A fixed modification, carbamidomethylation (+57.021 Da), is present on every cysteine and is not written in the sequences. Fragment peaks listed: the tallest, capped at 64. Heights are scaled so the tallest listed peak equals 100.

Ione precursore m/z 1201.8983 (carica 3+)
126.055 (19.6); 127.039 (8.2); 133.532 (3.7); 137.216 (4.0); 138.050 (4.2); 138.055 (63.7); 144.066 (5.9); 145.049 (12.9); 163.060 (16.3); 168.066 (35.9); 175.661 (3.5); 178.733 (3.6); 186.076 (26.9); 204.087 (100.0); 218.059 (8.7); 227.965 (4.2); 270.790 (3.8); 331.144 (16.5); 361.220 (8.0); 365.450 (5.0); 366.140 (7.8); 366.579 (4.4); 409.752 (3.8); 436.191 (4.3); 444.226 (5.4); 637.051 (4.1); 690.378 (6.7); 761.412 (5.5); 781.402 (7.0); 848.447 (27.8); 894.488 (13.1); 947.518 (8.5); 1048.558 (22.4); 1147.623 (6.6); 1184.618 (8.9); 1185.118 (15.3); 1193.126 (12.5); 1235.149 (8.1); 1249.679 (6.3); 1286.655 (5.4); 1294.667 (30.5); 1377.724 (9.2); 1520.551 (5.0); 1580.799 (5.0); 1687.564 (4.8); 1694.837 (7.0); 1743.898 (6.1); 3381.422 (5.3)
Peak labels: y3 = 361.220, y6 = 690.378, y7 = 761.412, y8 = 848.447, y9 = 947.518, y10 = 1048.558, y11 = 1147.623, y13 = 1377.724, b2 = 218.059, b3 = 331.144, b4 = 444.226, b7 = 781.402, b8 = 894.488, ox HexNAc fragment = 138.055, ox HexNAc fragment = 144.066, ox HexNAc-2H2O = 168.066, ox HexNAc-H2O = 186.076, ox HexNAc = 204.087, ox HexHexNAc = 366.140, Y0++ = 1193.126, Y1++ = 1294.667
Likeliest peptide: GCLLLSHLN[Glycan:HexNAc2Hex5]ETVTVSASLESVR as its M+2 isotope
Estimated probability: 0.90
Mods: an N-glycan of composition HexNAc2Hex5 on N9
Chemical formula: C147H249N31O70S
Explained intensity: 70%
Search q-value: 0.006
Organism: Bos taurus
Neutral mass: 3602.673 Da (M+2 peak)
Order not fixed by the main ion series: G1-C2, L5-H7, E10-T11, S17-E19, S20-R22

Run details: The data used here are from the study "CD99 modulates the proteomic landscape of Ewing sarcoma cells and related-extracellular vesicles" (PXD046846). Species of origin: Homo sapiens. Conditions of this sample: strain: TC-71; material: extracellular vesicles from cell culture medium; health: Ewing sarcoma; medium: IMDM with 10% vesicle-depleted fetal bovine serum; time: 24 h conditioning; extract: RIPA lysate, tryptic digest. The enzyme used for digestion was trypsin. The instrument in this experiment was Q Exactive.